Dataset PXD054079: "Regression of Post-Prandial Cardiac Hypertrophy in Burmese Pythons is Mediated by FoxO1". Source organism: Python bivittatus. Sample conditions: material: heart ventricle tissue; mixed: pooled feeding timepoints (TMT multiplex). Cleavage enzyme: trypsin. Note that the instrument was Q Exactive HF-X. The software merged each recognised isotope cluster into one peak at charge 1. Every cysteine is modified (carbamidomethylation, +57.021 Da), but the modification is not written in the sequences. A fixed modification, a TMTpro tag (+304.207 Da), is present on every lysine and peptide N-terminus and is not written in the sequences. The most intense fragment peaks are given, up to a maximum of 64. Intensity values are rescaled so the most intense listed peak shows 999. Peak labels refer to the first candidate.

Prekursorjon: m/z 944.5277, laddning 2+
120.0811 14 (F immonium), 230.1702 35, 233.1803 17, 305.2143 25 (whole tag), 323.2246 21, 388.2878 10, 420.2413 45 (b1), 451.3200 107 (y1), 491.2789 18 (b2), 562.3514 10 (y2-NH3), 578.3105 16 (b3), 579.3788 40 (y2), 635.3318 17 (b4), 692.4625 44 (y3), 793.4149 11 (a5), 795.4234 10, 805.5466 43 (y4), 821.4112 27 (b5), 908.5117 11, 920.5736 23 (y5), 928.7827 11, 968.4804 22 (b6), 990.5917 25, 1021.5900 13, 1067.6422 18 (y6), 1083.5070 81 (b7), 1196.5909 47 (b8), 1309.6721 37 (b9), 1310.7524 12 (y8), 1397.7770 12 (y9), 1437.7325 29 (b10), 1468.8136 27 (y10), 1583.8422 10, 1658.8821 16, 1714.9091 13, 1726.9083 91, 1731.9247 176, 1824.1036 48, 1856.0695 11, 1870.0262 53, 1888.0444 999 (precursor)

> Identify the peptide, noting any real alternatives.
DASGWFDILQK 99%

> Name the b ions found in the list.
b1, b2, b3, b4, b5, b6, b7, b8, b9 and b10.

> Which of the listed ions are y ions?
y1, y2, y3, y4, y5, y6, y8, y9 and y10.

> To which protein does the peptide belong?
Huntingtin (HTT, A0A9F5J5A1), residues 1260 to 1270.